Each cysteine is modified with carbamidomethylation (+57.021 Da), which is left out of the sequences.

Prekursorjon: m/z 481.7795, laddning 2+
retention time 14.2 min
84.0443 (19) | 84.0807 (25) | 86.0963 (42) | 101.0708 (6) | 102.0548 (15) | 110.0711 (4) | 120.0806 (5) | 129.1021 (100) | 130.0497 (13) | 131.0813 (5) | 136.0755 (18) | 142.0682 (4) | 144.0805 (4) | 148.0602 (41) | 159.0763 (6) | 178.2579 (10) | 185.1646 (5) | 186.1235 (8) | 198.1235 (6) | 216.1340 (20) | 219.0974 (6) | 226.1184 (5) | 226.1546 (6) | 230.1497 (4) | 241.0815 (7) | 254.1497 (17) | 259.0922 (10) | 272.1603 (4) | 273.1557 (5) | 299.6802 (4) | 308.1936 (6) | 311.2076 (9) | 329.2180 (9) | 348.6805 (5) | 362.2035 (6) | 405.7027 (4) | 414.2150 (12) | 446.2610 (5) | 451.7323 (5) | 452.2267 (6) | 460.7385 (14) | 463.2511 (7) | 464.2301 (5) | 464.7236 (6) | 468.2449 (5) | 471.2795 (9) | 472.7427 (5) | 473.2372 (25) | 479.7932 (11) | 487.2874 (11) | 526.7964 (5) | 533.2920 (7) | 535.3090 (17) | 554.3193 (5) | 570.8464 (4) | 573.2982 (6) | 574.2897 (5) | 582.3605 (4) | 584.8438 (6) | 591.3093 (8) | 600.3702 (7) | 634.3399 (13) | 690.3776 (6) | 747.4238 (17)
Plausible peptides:
* SKLTSGKLE, 0.65
* SKLTGKISE, 0.35
Observed mass: 961.544 Da
Peak annotations, taking the likeliest candidate:
* 148.06 = y1
* 446.26 = y4
* 533.29 = y5
* 634.34 = y6
* 747.42 = y7
* 216.13 = b2
* 329.22 = b3
* 130.05 = y1-18
* 198.12 = b2-18
* 311.21 = b3-18
* 273.16 = SGK internal
* 84.04 = imm E-18
* 84.08 = imm K-17
* 86.10 = imm L/I
* 102.05 = imm E

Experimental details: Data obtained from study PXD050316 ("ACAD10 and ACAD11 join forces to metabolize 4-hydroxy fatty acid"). Sample organism: Homo sapiens. Recorded for this sample: material: cell lysate affinity pull-down; extract: anti-HA pull-down. Protease used: Glu-C. The peptide ions were fragmented by HCD; the mass spectrometer was Orbitrap Fusion Lumos.